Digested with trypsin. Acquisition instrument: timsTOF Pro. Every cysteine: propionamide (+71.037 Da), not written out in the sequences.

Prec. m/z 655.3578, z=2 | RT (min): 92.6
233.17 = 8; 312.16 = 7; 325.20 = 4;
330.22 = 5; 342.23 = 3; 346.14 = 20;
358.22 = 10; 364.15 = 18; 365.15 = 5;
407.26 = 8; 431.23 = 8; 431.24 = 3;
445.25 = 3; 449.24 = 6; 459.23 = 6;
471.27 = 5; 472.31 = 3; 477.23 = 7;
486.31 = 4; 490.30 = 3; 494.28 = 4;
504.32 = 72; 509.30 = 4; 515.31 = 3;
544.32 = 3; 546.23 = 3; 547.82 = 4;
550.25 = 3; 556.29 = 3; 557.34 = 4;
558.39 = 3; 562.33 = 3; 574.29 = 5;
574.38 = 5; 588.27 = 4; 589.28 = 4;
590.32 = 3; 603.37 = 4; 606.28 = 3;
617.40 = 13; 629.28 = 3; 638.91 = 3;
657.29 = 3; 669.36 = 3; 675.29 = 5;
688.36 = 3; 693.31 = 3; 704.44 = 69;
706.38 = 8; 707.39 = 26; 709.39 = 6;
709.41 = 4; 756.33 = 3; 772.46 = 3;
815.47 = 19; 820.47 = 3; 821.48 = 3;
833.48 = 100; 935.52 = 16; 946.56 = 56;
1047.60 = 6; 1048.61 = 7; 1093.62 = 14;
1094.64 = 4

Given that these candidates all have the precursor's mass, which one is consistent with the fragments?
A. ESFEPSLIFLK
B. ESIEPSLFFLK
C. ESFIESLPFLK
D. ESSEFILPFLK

Pick C, ESFIESLPFLK.

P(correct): 99%
Marked peaks: 407.26: y3, 504.32: y4, 617.40: y5, 704.44: y6, 833.48: y7, 946.56: y8, 1093.62: y9, 364.15: b3, 477.23: b4, 606.28: b5, 693.31: b6, 815.47: y7-18, 346.14: b3-18, 459.23: b4-18, 588.27: b5-18, 675.29: b6-18, 449.24: a4